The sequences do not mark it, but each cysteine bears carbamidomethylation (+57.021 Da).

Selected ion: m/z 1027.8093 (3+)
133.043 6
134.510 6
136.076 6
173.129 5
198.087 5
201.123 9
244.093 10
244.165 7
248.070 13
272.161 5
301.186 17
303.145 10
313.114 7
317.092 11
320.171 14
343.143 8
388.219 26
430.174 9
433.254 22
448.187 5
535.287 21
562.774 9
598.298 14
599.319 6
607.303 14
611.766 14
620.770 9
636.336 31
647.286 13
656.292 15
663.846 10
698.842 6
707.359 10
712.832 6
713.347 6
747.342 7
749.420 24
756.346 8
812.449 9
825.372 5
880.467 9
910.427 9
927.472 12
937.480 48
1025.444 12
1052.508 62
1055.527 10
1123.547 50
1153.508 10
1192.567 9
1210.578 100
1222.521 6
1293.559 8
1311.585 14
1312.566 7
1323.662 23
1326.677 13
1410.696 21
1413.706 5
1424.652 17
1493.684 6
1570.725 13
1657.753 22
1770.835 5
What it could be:
#1 YRLPS[+79.9663]NVDQSALSCSLSADGMLTFSGPK	95%
PTMs: phosphorylation on S5
Chemical formula: C128H206N35O47PS2
Theoretical neutral mass: 3080.3984 Da
Intensity explained: 89%
Bond coverage: 22 of 27
Species: Bos taurus
Peak labels: 244.165 y2, 301.186 y3, 388.219 y4, 535.287 y5, 636.336 y6, 749.420 y7, 880.467 y8, 937.480 y9, 1052.508 y10, 1123.547 y11, 1210.578 y12, 1323.662 y13, 1410.696 y14, 1570.725 y15, 1657.753 y16, 1770.835 y17, 320.171 b2, 433.254 b3, 910.427 b7, 1025.444 b8, 1153.508 b9, 620.770 b10^2, 1311.585 b11, 656.292 b11^2, 1424.652 b12, 712.832 b12^2, 756.346 b13^2, 1192.567 y12-H2O, 303.145 b2-NH3, 812.449 b7-H3PO4, 927.472 b8-H3PO4, 1055.527 b9-H3PO4, 1222.521 b10-H2O, 611.766 b10-H2O^2, 1293.559 b11-H2O, 607.303 b11-H3PO4^2, 647.286 b11-H2O^2, 1326.677 b12-H3PO4, 663.846 b12-H3PO4^2, 1413.706 b13-H3PO4, 1493.684 b13-H2O, 707.359 b13-H3PO4^2, 747.342 b13-H2O^2, 173.129 internal-LS-CO, 201.123 internal-LS, 244.093 internal-DQ, 248.070 internal-SC, 272.161 internal-SAL, 448.187 internal-LSCS, 133.043 C(cam) immonium, 136.076 Y immonium

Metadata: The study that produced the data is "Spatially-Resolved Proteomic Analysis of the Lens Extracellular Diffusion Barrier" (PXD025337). The specimen is from Bos taurus. Experimental condition: material: lens cortex (laser capture microdissected). Enzyme: trypsin. Instrument and fragmentation method: Q Exactive Plus, HCD.